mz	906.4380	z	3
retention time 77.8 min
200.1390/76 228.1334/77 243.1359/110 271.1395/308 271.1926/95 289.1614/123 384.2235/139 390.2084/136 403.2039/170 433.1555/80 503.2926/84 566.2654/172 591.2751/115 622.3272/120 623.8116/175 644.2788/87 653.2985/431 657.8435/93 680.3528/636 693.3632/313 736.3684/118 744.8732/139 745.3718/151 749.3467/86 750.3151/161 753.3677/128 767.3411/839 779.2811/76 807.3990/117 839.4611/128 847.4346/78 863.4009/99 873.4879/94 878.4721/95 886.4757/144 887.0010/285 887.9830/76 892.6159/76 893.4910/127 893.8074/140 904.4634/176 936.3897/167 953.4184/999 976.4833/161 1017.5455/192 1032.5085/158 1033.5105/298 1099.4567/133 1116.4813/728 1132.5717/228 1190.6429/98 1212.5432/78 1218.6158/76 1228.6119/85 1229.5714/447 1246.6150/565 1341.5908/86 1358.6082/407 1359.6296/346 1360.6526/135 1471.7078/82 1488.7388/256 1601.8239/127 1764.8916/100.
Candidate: (carb)-NIITHAPNLDNIELYWNSYNNR (very strong)
Modifications: carbamylation on the N-terminus | Chemical formula: C120H177N35O38 | Precursor mass error: -2.6 ppm | Explained intensity: 69% | Bonds covered: 17 of 21 | Protein's organism: Homo sapiens | Observed mass: 2716.292 Da
Peak assignments: 200.1390 (internal NL-CO); 228.1334 (internal NL); 271.1395 (b2); 289.1614 (y2); 384.2235 (b3); 403.2039 (y3); 566.2654 (y4); 622.3272 (b5); 623.8116 (b11++); 653.2985 (y5); 680.3528 (b12++); 693.3632 (b6); 744.8732 (b13++); 745.3718 (b13++ iso1); 750.3151 (y6-NH3); 767.3411 (y6); 904.4634 (b8); 936.3897 (y7-NH3); 953.4184 (y7); 1017.5455 (b9); 1099.4567 (y8-NH3); 1116.4813 (y8); 1132.5717 (b10); 1212.5432 (y9-NH3); 1218.6158 (a11); 1228.6119 (b11-H2O); 1229.5714 (y9); 1246.6150 (b11); 1341.5908 (y10-NH3); 1358.6082 (y10); 1488.7388 (b13); 1601.8239 (b14); 1764.8916 (b15)

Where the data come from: The biological source of the sample is Homo sapiens. The sample: strain: BT-474; material: cultured breast cancer cells; extract: full proteome, hydrophilic strong anion exchange fractionation; fraction: 22. The protease used was trypsin. Peptide fragmentation: HCD.